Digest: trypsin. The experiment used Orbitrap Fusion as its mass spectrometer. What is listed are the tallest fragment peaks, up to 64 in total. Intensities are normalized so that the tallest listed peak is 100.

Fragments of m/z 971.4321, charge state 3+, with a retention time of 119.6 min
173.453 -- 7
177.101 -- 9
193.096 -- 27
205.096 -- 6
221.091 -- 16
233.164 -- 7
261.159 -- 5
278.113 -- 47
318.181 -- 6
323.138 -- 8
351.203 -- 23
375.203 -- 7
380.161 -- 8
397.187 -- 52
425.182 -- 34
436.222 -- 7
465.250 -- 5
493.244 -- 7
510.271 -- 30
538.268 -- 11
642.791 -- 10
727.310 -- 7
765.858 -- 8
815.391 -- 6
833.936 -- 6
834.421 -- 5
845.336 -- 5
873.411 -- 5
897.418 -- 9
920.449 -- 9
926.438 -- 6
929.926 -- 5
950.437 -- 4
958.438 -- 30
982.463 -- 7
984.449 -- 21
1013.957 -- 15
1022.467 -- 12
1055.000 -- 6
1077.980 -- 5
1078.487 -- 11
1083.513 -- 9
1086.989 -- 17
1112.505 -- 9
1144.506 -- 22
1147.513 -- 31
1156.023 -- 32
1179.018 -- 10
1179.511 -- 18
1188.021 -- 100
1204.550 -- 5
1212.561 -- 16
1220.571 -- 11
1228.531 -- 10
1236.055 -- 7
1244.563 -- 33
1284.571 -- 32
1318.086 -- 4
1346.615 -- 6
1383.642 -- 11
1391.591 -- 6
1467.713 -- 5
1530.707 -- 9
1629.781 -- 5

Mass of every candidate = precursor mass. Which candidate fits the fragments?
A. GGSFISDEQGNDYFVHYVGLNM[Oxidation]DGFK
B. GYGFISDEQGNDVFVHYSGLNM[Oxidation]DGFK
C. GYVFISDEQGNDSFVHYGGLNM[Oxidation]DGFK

GYGFISDEQGNDVFVHYSGLNM[Oxidation]DGFK, labeled B. The b and y ion matches total 3 for A, 25 for B and 5 for C.

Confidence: firm
Peaks accounted for: 351.203 = y3; 727.310 = y6; 897.418 = y8; 984.449 = y9; 1147.513 = y10; 1284.571 = y11; 642.791 = y11^2; 1383.642 = y12; 1530.707 = y13; 765.858 = y13^2; 1629.781 = y14; 815.391 = y14^2; 929.926 = y16^2; 958.438 = y17^2; 1022.467 = y18^2; 1086.989 = y19^2; 1144.506 = y20^2; 1188.021 = y21^2; 1244.563 = y22^2; 1318.086 = y23^2; 1346.615 = y24^2; 221.091 = b2; 278.113 = b3; 425.182 = b4; 538.268 = b5; 920.449 = y9-CH4SO; 1083.513 = y10-CH4SO; 1220.571 = y11-CH4SO; 926.438 = y17-CH4SO^2; 1013.957 = y18-NH3^2; 1077.980 = y19-H2O^2; 1078.487 = y19-NH3^2; 1112.505 = y20-CH4SO^2; 1156.023 = y21-CH4SO^2; 1179.018 = y21-H2O^2; 1179.511 = y21-NH3^2; 1212.561 = y22-CH4SO^2; 1236.055 = y22-NH3^2; 193.096 = a2; 397.187 = a4; 510.271 = a5; 177.101 = int. GF-CO; 205.096 = int. GF; 233.164 = int. FI-CO; 261.159 = int. FI; 318.181 = int. GFI